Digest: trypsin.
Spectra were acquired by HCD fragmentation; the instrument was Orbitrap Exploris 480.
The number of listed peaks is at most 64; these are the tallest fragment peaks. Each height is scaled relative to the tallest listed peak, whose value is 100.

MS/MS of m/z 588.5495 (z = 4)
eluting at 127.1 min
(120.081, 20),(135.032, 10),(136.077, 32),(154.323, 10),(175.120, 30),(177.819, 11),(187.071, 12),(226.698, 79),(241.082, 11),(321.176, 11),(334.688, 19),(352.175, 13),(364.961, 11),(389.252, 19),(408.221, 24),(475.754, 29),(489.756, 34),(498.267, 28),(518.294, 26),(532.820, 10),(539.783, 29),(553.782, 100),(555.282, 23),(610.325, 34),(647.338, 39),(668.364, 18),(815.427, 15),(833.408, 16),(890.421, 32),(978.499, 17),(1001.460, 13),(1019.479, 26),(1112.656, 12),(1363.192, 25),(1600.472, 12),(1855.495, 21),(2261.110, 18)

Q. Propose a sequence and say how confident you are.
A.
  RNFHIFYQLLEGGEEETLR (very high)

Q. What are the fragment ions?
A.
175.120  y1
389.252  y3
518.294  y4
647.338  y5
833.408  y7
890.421  y8
1019.479  y9
555.282  b4
668.364  b5
334.688  b5(2+)
815.427  b6
408.221  b6(2+)
978.499  b7
489.756  b7(2+)
553.782  b8(2+)
610.325  b9(2+)
1001.460  y9-18
187.071  EG internal
120.081  immonium F